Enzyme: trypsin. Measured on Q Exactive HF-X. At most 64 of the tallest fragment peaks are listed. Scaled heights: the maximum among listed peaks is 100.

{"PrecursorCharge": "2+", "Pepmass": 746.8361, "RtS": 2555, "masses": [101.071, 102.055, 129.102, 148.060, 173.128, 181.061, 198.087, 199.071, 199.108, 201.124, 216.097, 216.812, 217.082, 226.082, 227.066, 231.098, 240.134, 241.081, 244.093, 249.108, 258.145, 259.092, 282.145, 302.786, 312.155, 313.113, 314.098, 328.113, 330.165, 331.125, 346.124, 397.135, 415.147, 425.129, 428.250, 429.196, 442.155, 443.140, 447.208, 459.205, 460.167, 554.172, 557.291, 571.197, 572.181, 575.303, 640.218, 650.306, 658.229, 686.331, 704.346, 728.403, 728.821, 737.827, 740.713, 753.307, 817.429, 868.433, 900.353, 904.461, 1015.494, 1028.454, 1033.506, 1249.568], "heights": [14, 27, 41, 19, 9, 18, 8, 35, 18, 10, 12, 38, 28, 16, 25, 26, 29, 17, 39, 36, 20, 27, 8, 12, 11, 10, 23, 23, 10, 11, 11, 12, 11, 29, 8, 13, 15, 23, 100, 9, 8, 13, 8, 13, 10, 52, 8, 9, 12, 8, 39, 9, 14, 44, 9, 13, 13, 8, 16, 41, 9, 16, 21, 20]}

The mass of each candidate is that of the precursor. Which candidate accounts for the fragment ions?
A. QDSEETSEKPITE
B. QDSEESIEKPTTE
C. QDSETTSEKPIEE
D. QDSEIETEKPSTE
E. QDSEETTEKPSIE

QDSEESIEKPTTE, choice B. Match counts for b and y ions: 8 for A, 12 for B, 6 for C, 7 for D and 7 for E.

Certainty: 0.99
Assignments: a1 = 101.07, E immonium = 102.06, y1 = 148.06, internal SI-CO = 173.13, internal SE-H2O = 199.07, internal PT = 199.11, internal SI = 201.12, a2 = 216.10, internal SE = 217.08, b2-H2O = 226.08, b2-NH3 = 227.07, y2-H2O = 231.10, internal EK-H2O = 240.13, internal EE-H2O = 241.08, b2 = 244.09, y2 = 249.11, internal EK = 258.15, internal EE = 259.09, internal ESI-H2O = 312.16, b3-H2O = 313.11, b3-NH3 = 314.10, internal SEE-H2O = 328.11, internal ESI = 330.17, b3 = 331.13, internal SEE = 346.12, internal KPTT = 428.25, y4-H2O = 429.20, b4-H2O = 442.16, b4-NH3 = 443.14, y4 = 447.21, internal EESI = 459.21, b4 = 460.17, y5-H2O = 557.29, b5-H2O = 571.20, b5-NH3 = 572.18, y5 = 575.30, b6-H2O = 658.23, y6-H2O = 686.33, y6 = 704.35, p-H2O²⁺ = 737.83, y7 = 817.43, b8-H2O = 900.35, y8 = 904.46, y9-H2O = 1015.49, b9-H2O = 1028.45, y9 = 1033.51, y11 = 1249.57